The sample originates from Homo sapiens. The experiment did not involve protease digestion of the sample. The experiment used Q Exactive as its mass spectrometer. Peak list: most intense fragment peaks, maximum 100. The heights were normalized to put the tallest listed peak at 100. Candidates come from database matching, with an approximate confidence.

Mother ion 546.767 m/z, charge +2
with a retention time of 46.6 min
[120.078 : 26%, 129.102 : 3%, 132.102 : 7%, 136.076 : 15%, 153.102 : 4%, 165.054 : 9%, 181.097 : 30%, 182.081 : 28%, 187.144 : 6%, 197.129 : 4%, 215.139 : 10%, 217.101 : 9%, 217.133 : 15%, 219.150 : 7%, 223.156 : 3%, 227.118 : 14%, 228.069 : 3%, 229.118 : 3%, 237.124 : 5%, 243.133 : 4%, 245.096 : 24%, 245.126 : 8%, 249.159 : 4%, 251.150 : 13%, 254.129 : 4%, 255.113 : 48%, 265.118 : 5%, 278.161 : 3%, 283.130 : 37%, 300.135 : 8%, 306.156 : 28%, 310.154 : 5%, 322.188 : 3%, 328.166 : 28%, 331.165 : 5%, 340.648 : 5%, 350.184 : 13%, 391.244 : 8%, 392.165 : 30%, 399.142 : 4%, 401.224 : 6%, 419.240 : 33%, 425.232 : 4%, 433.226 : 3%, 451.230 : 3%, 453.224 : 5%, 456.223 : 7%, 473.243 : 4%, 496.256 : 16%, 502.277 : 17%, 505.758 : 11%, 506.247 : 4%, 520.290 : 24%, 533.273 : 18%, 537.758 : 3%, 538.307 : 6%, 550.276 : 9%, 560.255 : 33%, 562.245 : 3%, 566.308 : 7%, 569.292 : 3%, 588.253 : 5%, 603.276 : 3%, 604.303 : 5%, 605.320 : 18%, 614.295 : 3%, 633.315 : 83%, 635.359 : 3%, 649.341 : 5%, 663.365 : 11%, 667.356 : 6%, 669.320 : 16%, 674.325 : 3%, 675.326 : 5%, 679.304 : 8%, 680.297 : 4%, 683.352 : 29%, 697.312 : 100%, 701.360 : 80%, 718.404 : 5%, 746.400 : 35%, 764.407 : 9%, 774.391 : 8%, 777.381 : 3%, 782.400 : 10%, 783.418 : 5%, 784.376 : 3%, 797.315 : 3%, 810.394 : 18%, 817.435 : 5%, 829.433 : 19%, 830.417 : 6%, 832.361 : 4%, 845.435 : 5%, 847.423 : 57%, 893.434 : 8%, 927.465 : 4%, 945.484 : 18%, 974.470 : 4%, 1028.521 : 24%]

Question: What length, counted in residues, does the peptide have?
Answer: 9 residues.

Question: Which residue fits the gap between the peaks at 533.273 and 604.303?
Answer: A residue mass of 71.037, that of alanine (A), matches the observed gap of 71.030.

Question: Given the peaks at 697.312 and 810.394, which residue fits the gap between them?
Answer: For a gap of 113.082, the match is leucine or isoleucine (L/I), with residue mass 113.084.

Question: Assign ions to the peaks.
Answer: 120.078 (immonium F), 136.076 (immonium Y), 181.097 (b2-CH4SO), 182.081 (y1), 217.101 (a2), 245.096 (b2), 265.118 (y2-H2O), 283.130 (y2), 306.156 (int(PAH)), 322.188 (int(AHL)), 328.166 (b3-CH4SO), 392.165 (b3), 419.240 (int(PAHL)), 453.224 (int(FPAH)), 456.223 (b8++), 473.243 (y8++), 496.256 (b5-CH4SO), 520.290 (int(PAHLT)), 533.273 (y4), 537.758 (parent-H2O++), 550.276 (int(PFPAH)), 560.255 (b5), 604.303 (y5), 633.315 (b6-CH4SO), 663.365 (int(PFPAHL)), 669.320 (a6), 679.304 (b6-H2O), 683.352 (y6-H2O), 697.312 (b6), 701.360 (y6), 746.400 (b7-CH4SO), 782.400 (a7), 810.394 (b7), 830.417 (y7-H2O), 893.434 (b8-H2O), 927.465 (y8-H2O), 945.484 (y8)

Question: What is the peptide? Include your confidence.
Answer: M[Oxidation]PFPAHLTY, probability 99%